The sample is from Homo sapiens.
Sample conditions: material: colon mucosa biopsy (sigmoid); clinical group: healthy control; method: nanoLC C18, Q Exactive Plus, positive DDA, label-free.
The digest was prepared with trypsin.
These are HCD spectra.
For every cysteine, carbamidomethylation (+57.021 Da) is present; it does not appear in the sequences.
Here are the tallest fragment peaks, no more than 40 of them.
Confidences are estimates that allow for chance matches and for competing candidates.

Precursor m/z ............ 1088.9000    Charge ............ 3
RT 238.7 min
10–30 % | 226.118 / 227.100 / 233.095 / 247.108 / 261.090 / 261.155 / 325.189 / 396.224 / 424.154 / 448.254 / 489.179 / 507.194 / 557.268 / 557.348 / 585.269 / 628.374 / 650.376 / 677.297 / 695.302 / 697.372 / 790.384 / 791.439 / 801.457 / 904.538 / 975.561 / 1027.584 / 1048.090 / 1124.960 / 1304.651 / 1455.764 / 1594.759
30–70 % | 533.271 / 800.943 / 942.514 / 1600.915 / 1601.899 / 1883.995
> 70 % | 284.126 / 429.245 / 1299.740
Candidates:
- EMYTLGITNFPIPGEPGFPLNAIYAKPANK picked at isotope +1, low, 60%
- EMYTLGITN(+0.98)FPIPGEPGFPLNAIYAKPANK, very low, 30%
The 1 Da shift has two readings: isotope or deamidation.
Protein's organism: Homo sapiens
Measured neutral mass: 3263.678 Da (M+1 peak)
Annotation under the best match:
227.10 → internal-EP
233.10 → a2
261.09 → b2
261.16 → y2
284.13 → internal-PGE
325.19 → internal-PLN
396.22 → y7++
424.15 → b3
429.25 → y4
507.19 → b4-H2O
557.35 → y5
585.27 → internal-PGEPGF
628.37 → y6
650.38 → y12++
677.30 → b6-H2O
695.30 → b6
790.38 → b7-H2O
791.44 → y7
800.94 → y15++
904.54 → y8
942.51 → y18++
975.56 → y9
1299.74 → y12
1884.00 → y18